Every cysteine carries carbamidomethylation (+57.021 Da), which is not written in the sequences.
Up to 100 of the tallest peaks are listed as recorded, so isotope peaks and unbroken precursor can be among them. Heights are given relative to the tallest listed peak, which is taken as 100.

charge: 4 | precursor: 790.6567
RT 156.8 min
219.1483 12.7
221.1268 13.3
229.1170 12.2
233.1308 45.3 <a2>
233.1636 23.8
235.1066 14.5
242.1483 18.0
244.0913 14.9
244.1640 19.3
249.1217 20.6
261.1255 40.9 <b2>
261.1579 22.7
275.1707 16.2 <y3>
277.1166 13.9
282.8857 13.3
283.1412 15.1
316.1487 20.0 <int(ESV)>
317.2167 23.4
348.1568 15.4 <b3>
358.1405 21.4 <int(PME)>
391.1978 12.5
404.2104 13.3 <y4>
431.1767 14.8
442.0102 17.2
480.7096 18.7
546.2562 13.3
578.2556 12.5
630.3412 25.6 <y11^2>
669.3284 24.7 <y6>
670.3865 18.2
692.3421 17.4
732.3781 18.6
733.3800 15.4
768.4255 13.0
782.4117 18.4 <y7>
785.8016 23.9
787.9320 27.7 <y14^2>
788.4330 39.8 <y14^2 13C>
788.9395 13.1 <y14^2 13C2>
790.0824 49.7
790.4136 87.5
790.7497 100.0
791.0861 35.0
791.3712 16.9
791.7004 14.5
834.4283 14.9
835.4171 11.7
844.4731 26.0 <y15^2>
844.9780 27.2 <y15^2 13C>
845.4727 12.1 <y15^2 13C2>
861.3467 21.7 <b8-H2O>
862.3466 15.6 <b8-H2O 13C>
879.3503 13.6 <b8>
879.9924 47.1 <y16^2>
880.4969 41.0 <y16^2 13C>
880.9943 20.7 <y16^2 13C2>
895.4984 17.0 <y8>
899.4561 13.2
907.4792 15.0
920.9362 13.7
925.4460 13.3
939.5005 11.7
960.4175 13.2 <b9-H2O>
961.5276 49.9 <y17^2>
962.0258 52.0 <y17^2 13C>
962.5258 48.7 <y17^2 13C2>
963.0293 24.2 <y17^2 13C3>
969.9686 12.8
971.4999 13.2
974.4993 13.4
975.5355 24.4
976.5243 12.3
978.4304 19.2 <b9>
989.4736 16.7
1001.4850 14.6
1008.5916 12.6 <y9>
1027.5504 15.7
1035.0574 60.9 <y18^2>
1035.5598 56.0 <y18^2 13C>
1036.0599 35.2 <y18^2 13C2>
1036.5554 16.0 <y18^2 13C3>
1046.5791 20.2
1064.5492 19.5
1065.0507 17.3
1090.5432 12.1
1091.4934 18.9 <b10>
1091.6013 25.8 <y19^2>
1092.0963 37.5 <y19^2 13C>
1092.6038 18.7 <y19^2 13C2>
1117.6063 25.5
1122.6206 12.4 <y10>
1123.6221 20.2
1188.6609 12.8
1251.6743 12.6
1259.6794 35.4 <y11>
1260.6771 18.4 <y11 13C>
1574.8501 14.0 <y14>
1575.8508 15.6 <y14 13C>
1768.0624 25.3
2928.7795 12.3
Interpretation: M[Oxidation]LSSPMESVLFYAITTLHNLLLHQEGAK (prob. 0.90)
Modified residues: oxidation on M1
Chemical formula: C142H227N35O42S2
Calculated mass: 3158.6144 Da
Bonds covered: 17 of 27
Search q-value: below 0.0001
Taxon: Sparus aurata

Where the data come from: The sample was obtained from Sparus aurata. Sample details: material: skin mucus; treatment: hypoxia. The digest was prepared with trypsin. Measured on Q Exactive.